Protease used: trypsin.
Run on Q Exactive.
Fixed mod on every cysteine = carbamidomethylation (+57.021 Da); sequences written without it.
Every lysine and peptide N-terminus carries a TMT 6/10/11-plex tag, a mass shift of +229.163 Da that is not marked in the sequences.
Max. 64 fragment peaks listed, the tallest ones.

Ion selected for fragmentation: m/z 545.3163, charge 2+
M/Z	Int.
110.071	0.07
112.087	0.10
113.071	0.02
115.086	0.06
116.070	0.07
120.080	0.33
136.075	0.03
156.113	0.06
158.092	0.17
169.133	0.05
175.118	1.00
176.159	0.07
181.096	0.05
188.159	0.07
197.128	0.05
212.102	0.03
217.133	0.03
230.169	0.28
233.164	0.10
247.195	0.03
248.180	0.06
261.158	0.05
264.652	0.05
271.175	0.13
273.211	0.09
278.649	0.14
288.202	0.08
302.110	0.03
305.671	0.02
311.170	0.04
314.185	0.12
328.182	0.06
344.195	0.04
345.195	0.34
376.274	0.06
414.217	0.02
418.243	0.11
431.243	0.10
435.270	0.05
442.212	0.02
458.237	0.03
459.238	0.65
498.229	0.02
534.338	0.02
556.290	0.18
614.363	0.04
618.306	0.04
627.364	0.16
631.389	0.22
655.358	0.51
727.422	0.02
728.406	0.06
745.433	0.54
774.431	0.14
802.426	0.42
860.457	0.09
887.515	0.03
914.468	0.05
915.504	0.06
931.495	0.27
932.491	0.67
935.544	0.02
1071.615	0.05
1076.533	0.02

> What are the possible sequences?
DNPVFLR
How sure: high
Alternatives: none in contention

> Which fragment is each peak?
175.118 -> y1, 288.202 -> y2, 435.270 -> y3, 534.338 -> y4, 631.389 -> y5, 745.433 -> y6, 345.195 -> b1, 459.238 -> b2, 556.290 -> b3, 655.358 -> b4, 802.426 -> b5, 915.504 -> b6, 158.092 -> y1-NH3, 271.175 -> y2-NH3, 418.243 -> y3-NH3, 614.363 -> y5-NH3, 728.406 -> y6-NH3, 442.212 -> b2-NH3, 431.243 -> a2, 627.364 -> a4, 774.431 -> a5, 887.515 -> a6, 169.133 -> internal-PV-CO, 197.128 -> internal-PV, 212.102 -> internal-NP, 233.164 -> internal-FL-CO, 261.158 -> internal-FL, 311.170 -> internal-NPV, 344.195 -> internal-PVF, 458.237 -> internal-NPVF, 112.087 -> immonium R-NH3, 120.080 -> immonium F, 230.169 -> whole tag

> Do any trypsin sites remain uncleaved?
Zero missed sites.